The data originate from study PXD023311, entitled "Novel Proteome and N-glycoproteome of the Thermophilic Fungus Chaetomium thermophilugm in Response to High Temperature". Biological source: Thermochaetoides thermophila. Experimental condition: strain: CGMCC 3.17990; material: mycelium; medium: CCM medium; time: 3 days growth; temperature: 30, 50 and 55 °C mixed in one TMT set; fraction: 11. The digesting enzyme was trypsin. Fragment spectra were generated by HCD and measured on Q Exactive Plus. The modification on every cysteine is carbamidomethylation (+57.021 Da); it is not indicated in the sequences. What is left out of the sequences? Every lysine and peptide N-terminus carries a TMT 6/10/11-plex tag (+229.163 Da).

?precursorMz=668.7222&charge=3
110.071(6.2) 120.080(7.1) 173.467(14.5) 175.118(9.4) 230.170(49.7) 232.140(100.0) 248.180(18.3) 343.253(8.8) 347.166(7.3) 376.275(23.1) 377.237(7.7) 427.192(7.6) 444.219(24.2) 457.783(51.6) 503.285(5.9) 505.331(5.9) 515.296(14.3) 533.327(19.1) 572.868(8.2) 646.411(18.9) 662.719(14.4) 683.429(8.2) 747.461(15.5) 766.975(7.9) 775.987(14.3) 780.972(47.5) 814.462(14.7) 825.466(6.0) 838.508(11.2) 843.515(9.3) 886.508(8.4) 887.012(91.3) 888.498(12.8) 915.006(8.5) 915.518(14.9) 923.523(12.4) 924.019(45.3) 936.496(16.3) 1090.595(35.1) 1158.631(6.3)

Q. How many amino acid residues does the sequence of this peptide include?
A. 14 amino acid residues.

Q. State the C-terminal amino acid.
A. Arginine, i.e. R.

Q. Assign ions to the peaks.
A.
- y1, 175.118
- y2, 232.140
- y3, 347.166
- y4, 444.219
- y6^2+, 457.783
- y7^2+, 515.296
- y8, 1158.631
- y13^2+, 814.462
- b1, 377.237
- b3, 533.327
- b4, 646.411
- b5, 747.461
- b8, 1090.595
- b10^2+, 780.972
- b12^2+, 887.012
- b13^2+, 915.518
- y4-NH3, 427.192
- a3, 505.331
- precursor-H2O^3+, 662.719
- internal DLKP, 683.429
- Imm-F, 120.080
- cleaved tag, 230.170

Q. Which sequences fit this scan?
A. FGVITVEDLKPN[Deamidated]GR
Confidence in the match: secure

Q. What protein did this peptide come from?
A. E3 ubiquitin-protein ligase RSP5 (RSP5, G0S9J5, Chaetomium thermophilum), residues 629 to 642.

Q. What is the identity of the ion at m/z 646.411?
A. Ion b4 is the peak at m/z 646.411: the first 4 residues (FGVI), charge 1+.

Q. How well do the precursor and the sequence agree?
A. We calculate m/z 668.7225, so the error is -0.5 ppm.

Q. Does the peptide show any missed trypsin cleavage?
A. Count: 0.